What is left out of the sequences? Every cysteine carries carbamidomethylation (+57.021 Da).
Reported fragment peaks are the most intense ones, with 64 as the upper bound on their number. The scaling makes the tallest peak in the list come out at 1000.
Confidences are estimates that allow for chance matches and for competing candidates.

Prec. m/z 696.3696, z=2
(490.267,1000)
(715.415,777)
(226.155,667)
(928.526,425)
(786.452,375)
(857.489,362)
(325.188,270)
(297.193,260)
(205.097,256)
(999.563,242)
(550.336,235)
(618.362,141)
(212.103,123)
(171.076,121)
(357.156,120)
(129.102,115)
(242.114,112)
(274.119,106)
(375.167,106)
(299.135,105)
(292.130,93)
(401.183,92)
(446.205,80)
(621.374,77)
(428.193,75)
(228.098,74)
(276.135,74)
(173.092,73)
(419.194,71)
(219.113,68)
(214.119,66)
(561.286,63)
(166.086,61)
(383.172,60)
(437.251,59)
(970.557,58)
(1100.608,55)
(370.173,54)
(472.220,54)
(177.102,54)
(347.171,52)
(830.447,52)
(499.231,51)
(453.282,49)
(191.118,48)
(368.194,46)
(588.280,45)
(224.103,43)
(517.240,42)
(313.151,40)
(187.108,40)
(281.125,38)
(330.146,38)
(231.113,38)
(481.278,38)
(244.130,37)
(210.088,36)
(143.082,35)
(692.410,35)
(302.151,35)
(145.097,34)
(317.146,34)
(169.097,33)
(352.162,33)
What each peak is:
  490.267 y5
  715.415 y7
  226.155 internal PK
  928.526 y10
  786.452 y8
  857.489 y9
  325.188 internal PGGL
  297.193 internal APK
  205.097 b2
  999.563 y11
  550.336 internal PKPGGL
  618.362 y6
  212.103 internal PGG
  274.119 b3-H2O
  375.167 b4-H2O
  292.130 b3
  446.205 b5-H2O
  173.092 internal TA
  214.119 internal AAA
  166.086 y1
  437.251 internal PKPGG
  1100.608 y12
  177.102 a2
  588.280 b7-H2O
  517.240 b6-H2O
  244.130 internal TAA
  143.082 internal AA
  145.097 internal TA-CO
  317.146 internal GSTA
  169.097 internal AP
Likeliest peptide: FGSTAAAAPKPGGLF (0.99)
Monoisotopic mass: 1390.7245 Da
Precursor error: +0.1 ppm
Cleavages seen: 10 of 14
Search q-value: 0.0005
Order taken from the database: F1-G2, P11-L14

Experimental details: This sample is of Caenorhabditis elegans origin. Digested with chymotrypsin.